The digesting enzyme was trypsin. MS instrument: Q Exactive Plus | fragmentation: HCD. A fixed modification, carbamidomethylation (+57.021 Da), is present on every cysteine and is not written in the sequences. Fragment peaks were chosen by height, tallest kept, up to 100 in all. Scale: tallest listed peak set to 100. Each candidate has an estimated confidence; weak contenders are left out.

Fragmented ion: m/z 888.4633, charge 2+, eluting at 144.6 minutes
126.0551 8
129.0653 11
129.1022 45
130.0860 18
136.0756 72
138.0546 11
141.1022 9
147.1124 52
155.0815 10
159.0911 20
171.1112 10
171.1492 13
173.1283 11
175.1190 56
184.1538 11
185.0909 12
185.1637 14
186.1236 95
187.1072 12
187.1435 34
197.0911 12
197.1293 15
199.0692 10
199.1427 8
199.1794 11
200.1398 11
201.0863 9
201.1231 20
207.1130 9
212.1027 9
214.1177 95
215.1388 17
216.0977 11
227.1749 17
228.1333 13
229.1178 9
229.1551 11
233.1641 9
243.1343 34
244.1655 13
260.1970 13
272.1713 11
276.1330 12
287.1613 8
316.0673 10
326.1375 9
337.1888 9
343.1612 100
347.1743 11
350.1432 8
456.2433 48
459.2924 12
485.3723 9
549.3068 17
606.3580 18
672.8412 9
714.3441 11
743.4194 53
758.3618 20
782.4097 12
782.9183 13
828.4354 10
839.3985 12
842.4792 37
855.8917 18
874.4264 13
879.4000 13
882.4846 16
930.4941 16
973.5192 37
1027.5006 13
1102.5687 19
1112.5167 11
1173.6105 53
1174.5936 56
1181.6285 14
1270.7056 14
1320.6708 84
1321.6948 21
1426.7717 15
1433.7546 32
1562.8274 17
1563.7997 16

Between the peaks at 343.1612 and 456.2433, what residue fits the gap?
A difference of 113.0821 is observed; it matches leucine or isoleucine (L/I), residue mass 113.0841.

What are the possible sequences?
NVELFAEMVHFQALK
Confidence in the match: near certain, 99%
Alternative assignments: -

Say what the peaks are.
129.1022 y1-H2O, 130.0860 y1-NH3, 147.1124 y1, 186.1236 a2, 197.0911 b2-NH3, 201.0863 internal AE, 201.1231 internal VE-CO, 214.1177 b2, 215.1388 internal EL-CO, 229.1178 internal VE, 243.1343 internal EL, 260.1970 y2, 276.1330 internal FQ, 326.1375 b3-NH3, 343.1612 b3, 456.2433 b4, 459.2924 y4, 606.3580 y5, 714.3441 b12-H2O(2+), 743.4194 y6, 842.4792 y7, 973.5192 y8, 1102.5687 y9, 1173.6105 y10, 1320.6708 y11, 1433.7546 y12